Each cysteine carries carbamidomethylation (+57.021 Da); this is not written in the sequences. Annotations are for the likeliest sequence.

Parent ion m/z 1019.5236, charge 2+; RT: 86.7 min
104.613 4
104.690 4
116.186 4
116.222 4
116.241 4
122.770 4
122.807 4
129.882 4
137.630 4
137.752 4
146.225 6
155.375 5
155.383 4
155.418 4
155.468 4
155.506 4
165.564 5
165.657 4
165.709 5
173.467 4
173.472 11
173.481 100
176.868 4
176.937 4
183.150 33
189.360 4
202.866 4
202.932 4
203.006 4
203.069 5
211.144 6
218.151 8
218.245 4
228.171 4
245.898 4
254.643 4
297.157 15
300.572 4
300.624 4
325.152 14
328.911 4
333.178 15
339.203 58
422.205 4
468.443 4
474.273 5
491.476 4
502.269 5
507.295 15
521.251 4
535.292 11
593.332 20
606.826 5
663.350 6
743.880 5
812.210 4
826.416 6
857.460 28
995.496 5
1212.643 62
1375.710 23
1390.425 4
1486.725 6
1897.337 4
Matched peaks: 218.151 (y2); 297.157 (a4); 325.152 (b4); 333.178 (y3); 339.203 (int. PIQ); 422.205 (b5); 502.269 (int. PIQY); 507.295 (a6); 521.251 (int. PTGGHA); 535.292 (b6); 593.332 (y5); 606.826 (y12^2); 663.350 (b7); 743.880 (y14-NH3^2); 826.416 (b8); 857.460 (y16^2); 1212.643 (y12); 1375.710 (y13); 1486.725 (y14-NH3)
Best match: [Gln->pyro-Glu]-QGGVPIQYPTGGHAVFIDAK (prob. 90%)
Error: +0.3 ppm
Intensity explained: 49%
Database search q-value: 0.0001
Neutral mass: 2037.033 Da
Order taken from the database: Q1-V4, P9-V15, F16-I17, A19-K20

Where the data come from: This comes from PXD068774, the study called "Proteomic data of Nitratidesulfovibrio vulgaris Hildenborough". The sample under study is from Nitratidesulfovibrio vulgaris str. Hildenborough. Sample conditions: strain: Hildenborough DSM 644; material: whole cell pellet; treatment: no sulfamethoxazole; dose: 0 µM; medium: hydrogen, acetate, sulfate; time: day 31, late stationary phase; extract: tryptic digest of crude extract. Digest: trypsin. Fragmentation: HCD; instrument: Orbitrap Fusion.